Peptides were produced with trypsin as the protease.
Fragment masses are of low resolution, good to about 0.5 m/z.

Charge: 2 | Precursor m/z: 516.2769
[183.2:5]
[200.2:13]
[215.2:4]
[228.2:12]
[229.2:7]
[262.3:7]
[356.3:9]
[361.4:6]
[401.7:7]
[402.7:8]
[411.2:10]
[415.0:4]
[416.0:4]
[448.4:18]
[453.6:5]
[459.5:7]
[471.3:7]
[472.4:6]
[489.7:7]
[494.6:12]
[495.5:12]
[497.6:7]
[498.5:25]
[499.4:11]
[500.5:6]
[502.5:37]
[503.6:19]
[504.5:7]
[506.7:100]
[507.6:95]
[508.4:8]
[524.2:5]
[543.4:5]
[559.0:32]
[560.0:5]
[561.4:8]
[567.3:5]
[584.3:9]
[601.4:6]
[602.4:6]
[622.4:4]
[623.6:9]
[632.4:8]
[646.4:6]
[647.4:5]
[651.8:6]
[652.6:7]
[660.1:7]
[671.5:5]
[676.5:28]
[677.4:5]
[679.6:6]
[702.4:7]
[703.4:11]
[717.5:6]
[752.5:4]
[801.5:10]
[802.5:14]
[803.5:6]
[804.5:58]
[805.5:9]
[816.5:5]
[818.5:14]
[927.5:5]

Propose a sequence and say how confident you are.
NLQDLSVSR 99%

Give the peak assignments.
200.2 -> a2 | 228.2 -> b2 | 262.3 -> y2 | 356.3 -> b3 | 361.4 -> y3 | 402.7 -> y7(2+) | 448.4 -> y4 | 471.3 -> b4 | 543.4 -> y5-18 | 561.4 -> y5 | 567.3 -> b5-17 | 584.3 -> b5 | 671.5 -> b6 | 676.5 -> y6 | 677.4 -> y6 13C | 752.5 -> b7-18 | 804.5 -> y7 | 805.5 -> y7 13C